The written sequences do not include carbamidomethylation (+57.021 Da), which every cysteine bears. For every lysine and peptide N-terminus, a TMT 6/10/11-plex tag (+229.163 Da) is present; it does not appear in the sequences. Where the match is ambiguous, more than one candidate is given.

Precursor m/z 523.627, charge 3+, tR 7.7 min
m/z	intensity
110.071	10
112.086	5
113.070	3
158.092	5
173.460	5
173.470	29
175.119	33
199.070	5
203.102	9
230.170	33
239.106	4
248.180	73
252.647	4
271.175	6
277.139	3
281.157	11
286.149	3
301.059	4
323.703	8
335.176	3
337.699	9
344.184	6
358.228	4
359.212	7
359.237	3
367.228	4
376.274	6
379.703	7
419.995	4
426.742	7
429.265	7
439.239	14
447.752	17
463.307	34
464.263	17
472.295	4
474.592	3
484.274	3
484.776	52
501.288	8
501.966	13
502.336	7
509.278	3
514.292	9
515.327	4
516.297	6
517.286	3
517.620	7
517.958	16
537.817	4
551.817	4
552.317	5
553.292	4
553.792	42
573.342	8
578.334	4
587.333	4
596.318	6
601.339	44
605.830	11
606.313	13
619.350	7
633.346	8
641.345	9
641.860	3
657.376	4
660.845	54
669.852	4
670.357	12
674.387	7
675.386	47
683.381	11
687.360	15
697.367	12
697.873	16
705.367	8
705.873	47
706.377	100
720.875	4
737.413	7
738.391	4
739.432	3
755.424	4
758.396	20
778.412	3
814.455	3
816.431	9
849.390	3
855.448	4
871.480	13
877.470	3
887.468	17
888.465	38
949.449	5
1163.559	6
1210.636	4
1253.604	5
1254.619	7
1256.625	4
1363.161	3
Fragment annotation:
  376.274 y1
  463.307 y2
  578.334 y3
  675.386 y4
  484.776 y6 2+
  359.212 b1
  472.295 b2
  601.339 b3
  738.391 b4
  447.752 b5 2+
  553.792 b7 2+
  281.157 y3-NH3 2+
  657.376 y4-H2O
  814.455 y5-NH3
  877.470 b5-NH3
  439.239 b5-NH3 2+
  573.342 a3
  517.958 precursor-NH3 3+
  110.071 H immonium
  112.086 R-NH3 immonium
  230.170 cleaved tag
Proposed peptide: ELEHRPDSK
Confidence in the match: strong
PTMs: only the fixed ones; Chemical formula: C62[13C]8H115N17[15N]2O21; Calculated monoisotopic mass: 1567.8724 Da; Explained intensity: 30%; Backbone bonds with an ion: 8 of 8; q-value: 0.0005; Protein match: N-acetyltransferase domain-containing protein (CTHT_0046660, G0S9P8); Protein's organism: Chaetomium thermophilum; Measured neutral mass: 1567.859 Da; Order taken from the database: none

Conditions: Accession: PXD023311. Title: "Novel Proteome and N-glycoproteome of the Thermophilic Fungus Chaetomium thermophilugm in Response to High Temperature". The sample derives from Thermochaetoides thermophila. The sample: strain: CGMCC 3.17990; material: mycelium; medium: CCM medium; time: 3 days growth; temperature: 30, 50 and 55 °C mixed in one TMT set; fraction: 7. The digesting enzyme was trypsin. Instrument: Q Exactive Plus (fragmentation by HCD).